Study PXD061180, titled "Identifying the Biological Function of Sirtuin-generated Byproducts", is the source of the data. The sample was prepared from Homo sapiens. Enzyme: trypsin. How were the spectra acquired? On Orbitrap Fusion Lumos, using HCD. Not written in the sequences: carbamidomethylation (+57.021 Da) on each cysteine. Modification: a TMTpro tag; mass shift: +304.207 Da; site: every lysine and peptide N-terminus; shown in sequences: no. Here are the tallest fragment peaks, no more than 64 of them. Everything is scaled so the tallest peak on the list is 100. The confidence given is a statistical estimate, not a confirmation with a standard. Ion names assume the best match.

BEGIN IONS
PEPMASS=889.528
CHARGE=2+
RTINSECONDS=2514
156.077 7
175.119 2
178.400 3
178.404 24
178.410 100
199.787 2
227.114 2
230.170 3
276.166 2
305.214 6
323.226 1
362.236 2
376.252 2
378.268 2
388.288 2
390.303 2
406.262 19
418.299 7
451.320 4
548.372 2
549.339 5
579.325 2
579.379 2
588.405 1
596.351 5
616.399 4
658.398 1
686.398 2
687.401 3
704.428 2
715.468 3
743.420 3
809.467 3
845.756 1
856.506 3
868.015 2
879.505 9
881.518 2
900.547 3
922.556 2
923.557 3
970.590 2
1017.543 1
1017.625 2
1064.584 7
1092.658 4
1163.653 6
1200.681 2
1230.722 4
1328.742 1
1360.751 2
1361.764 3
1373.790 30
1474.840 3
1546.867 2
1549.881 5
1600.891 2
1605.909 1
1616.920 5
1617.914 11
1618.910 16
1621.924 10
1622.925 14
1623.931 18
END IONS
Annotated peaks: 451.320: y1, 579.379: y2, 809.467: y4, 922.556: y5, 1092.658: y7, 1360.751: y9, 418.299: b1, 549.339: b2, 686.398: b3, 743.420: b4, 856.506: b5, 1017.625: y6-H2O, 390.303: a1, 658.398: a3, 305.214: whole tag, 1361.764: y9 isotope
Interpretation: LMHGILTEQK
ID confidence: 90%
PTMs: only the fixed ones
Chemical formula: C67[13C]14H138N16[15N]4O21S
Matched intensity: 12%
Cleavages seen: 8 of 9
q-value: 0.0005
Protein match: Estradiol 17-beta-dehydrogenase 11 (HSD17B11, Q8NBQ5)
Organism: Homo sapiens
Residues whose order the peaks leave open: T7-E8